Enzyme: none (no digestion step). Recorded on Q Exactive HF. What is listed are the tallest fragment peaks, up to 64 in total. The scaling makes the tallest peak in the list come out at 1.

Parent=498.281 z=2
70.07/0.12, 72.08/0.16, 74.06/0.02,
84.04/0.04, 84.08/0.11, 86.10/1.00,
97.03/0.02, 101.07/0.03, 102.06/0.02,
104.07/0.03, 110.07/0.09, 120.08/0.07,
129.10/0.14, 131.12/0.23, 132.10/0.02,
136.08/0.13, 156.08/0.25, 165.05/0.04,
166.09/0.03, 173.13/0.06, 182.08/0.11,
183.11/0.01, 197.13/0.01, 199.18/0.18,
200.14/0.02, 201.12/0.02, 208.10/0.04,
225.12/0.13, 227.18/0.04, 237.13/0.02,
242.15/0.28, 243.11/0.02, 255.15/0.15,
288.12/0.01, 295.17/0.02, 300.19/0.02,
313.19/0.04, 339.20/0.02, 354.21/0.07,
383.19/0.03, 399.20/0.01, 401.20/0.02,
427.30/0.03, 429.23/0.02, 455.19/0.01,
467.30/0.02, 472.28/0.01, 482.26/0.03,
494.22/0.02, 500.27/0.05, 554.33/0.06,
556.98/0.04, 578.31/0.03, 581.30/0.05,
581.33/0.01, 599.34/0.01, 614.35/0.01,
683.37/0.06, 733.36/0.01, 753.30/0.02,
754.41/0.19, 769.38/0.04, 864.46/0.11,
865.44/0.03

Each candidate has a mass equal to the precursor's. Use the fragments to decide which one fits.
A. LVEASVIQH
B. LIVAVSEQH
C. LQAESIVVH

C = LQAESIVVH. Matched ions (b and y): 3 for A, 3 for B and 9 for C.

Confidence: 99%
Assigned peaks:
ion	m/z
imm. V	72.08
imm. E-H2O	84.04
imm. L/I	86.10
imm. Q	101.07
imm. E	102.06
imm. H	110.07
y1	156.08
int(SI-CO)	173.13
int(SI-H2O)	183.11
int(SI)	201.12
b2-NH3	225.12
y2-H2O	237.13
b2	242.15
y2	255.15
int(AES)	288.12
int(SIV)	300.19
b3	313.19
y3	354.21
int(AESI)	401.20
int(ESIV)	429.23
y4	467.30
y5	554.33
y6	683.37
y7	754.41
y8-H2O	864.46
y8-NH3	865.44